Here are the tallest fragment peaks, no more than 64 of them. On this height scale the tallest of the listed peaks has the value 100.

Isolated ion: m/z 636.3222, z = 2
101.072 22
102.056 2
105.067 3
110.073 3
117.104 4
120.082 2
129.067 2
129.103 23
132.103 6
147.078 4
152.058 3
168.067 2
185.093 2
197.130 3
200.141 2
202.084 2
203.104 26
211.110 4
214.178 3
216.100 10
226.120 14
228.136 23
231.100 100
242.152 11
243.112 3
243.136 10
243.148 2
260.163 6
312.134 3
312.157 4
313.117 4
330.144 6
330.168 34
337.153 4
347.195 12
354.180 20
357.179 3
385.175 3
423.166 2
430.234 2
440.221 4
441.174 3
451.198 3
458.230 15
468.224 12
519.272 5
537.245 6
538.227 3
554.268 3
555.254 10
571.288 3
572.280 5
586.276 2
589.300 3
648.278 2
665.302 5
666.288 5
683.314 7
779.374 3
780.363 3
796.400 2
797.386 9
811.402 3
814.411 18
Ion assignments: y1 +L 132.103, y2 +Q 260.163, y3 +S 347.195, y5 +QN 589.300, y7 +PQ 814.411, b2 +TE 231.100, b3 +V 330.168, b4 +Q 458.230, b7 +PQQ 811.402, y2-18 242.152, y2-17 243.136, y5-18 571.288, y7-18 796.400, y7-17 797.386, b3-18 312.157, b4-18 440.221, a2 203.104, a4 430.234, internal VQ-28 200.141, internal NS 202.084, internal SQ 216.100, internal QP 226.120, internal VQ 228.136, internal QN 243.112, internal QNS-18 312.134, internal QNS 330.144, internal QPQ 354.180, internal EVQ 357.179, internal PQQN 468.224, internal PQQNS 555.254, internal PQQNSQ 683.314, Q immonium 101.072, E immonium 102.056
What it could be: {"TEVQPQQNSQL": "confident, 99%"}
Mods: none | Calculated monoisotopic mass: 1270.6153 Da | Mass error: +11.4 ppm | Matched intensity: 77% | Bonds covered: 8 of 10 | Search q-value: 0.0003 | Protein: Striatin (STRN, O43815) | Taxon: Homo sapiens | Neutral mass: 1270.630 Da

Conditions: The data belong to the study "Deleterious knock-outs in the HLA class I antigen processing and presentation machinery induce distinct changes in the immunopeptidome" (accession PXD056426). The analysed material came from Homo sapiens. The sample: strain: HAP1; material: cultured cells; extract: HLA class I immunopeptides (W6/32 immunoprecipitation). A protease was not used on the sample before the peptides were measured. The peptide ions were fragmented by HCD; the mass spectrometer was Q Exactive HF.